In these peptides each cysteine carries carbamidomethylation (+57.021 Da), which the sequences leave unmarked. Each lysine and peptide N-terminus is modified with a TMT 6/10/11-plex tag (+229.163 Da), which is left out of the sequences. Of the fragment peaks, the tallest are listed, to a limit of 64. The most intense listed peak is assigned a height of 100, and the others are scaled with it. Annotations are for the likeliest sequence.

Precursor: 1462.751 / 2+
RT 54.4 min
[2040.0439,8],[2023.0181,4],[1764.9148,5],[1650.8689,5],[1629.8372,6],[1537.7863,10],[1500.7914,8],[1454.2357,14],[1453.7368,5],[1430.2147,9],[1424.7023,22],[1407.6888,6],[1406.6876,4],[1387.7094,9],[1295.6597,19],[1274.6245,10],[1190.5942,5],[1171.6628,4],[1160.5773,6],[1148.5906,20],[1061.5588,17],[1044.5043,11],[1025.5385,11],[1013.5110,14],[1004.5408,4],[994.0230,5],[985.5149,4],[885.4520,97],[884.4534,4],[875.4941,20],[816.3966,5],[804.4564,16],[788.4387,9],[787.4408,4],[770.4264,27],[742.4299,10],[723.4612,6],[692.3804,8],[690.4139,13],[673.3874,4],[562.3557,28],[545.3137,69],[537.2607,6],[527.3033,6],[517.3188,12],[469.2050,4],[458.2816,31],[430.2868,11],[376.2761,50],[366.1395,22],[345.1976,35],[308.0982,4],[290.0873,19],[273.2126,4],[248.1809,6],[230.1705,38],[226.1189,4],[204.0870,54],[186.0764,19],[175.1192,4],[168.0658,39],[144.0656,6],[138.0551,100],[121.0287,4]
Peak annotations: 226.1189 -> PQ internal | 230.1705 -> tag ion | 345.1976 -> b1 | 376.2761 -> y1 | 430.2868 -> a2 | 458.2816 -> b2 | 469.2050 -> PQDQ internal | 517.3188 -> a3 | 527.3033 -> b3-H2O | 545.3137 -> b3 | 562.3557 -> y2 | 673.3874 -> y3-NH3 | 690.4139 -> y3 | 742.4299 -> a5 | 770.4264 -> b5 | 804.4564 -> y4 | 875.4941 -> y5 | 885.4520 -> b6 | 985.5149 -> a7 | 1004.5408 -> y6 | 1013.5110 -> b7 | 1061.5588 -> y7 | 1148.5906 -> y8 | 1160.5773 -> b8 | 1190.5942 -> y18²⁺ | 1274.6245 -> b9 | 1295.6597 -> y9 | 1387.7094 -> b10 | 1406.6876 -> y10-H2O | 1407.6888 -> y10-H2O M+1 | 1424.7023 -> y10 | 1453.7368 -> precursor-H2O²⁺ | 1454.2357 -> precursor-NH3²⁺ | 1500.7914 -> b11 | 1537.7863 -> y11 | 1629.8372 -> b12 | 1650.8689 -> y12 | 1764.9148 -> y13 | 2023.0181 -> y15-NH3 | 2040.0439 -> y15
Peptide matches:
1. DLSPQDQFNLIEFSGEANQWK, 99%
Mods: only the fixed ones
Molecular formula: C126[13C]8H200N30[15N]2O41
Monoisotopic mass: 2923.4758 Da
Bond coverage: 19 of 20
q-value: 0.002
Source protein: Inter alpha-trypsin inhibitor, heavy chain 4 (Itih4, A6X935)
Organism: Mus musculus

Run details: Taxonomy: Mus musculus. Plasma from pre-diabetic NOD mice (a type 1 diabetes model) was profiled as whole depleted plasma and as plasma-derived extracellular vesicle fractions. The aim was to test whether parallel analysis increases proteome depth and helps find tissue-enriched proteins. Plasma depleted of albumin, transferrin and IgG, TMT 10-plex labelled, peptides fractionated by HiRIEF (IPG 3-10), then LC-MS/MS on Q Exactive HF. Experimental condition: strain: NOD; fraction: HiRIEF fraction 02. The enzyme used for digestion was trypsin. Instrument and fragmentation method: Q Exactive HF, HCD.